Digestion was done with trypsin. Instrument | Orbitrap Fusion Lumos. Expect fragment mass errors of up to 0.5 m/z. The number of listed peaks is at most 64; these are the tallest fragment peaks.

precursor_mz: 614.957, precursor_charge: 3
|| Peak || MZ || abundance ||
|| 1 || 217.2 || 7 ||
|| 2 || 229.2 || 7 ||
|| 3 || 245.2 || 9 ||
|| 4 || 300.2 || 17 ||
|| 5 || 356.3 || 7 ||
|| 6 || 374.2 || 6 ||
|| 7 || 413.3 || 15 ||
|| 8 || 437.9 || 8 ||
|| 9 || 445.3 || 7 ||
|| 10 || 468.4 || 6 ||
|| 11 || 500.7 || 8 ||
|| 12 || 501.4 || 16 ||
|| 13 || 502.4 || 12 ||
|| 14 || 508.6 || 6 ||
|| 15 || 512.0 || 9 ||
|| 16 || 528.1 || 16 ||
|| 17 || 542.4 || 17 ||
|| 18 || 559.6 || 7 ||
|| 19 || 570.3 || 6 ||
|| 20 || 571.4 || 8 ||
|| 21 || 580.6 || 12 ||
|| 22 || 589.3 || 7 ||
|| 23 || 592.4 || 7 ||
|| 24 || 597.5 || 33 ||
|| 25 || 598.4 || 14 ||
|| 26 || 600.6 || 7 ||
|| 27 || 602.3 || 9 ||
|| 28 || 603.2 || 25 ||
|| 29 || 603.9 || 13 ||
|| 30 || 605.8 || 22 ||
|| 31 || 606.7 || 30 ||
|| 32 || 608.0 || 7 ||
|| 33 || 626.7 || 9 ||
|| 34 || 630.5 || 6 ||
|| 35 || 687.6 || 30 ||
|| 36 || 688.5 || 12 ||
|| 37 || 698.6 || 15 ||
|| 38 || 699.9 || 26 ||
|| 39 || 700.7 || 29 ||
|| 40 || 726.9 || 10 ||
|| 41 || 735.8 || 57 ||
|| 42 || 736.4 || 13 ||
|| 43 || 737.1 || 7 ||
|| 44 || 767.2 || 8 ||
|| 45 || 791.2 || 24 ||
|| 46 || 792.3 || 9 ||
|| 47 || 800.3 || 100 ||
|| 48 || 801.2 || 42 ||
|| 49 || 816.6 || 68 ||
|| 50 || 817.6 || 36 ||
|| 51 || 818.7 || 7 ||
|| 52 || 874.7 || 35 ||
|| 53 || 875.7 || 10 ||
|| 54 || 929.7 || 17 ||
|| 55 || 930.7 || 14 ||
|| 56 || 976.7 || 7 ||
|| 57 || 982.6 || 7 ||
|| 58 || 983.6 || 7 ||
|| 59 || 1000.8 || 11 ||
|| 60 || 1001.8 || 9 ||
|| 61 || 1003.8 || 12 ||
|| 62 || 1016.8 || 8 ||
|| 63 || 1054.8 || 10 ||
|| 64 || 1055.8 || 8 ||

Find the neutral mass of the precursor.
Taking the proton mass 1.00728 off the m/z and then multiplying by 3 gives 1841.849 Da.

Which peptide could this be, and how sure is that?
DEEAFFKDYTEAHLK
Probability: 0.99

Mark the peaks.
  800.3 y13^2
  735.8 y12^2
  597.5 y5
  699.9 y11^2
  698.6 y6
  598.4 y5+i
  245.2 b2
  626.7 y10^2
  982.6 b8
  592.4 b5
  217.2 a2
  445.3 b4
  374.2 b3
  468.4 y4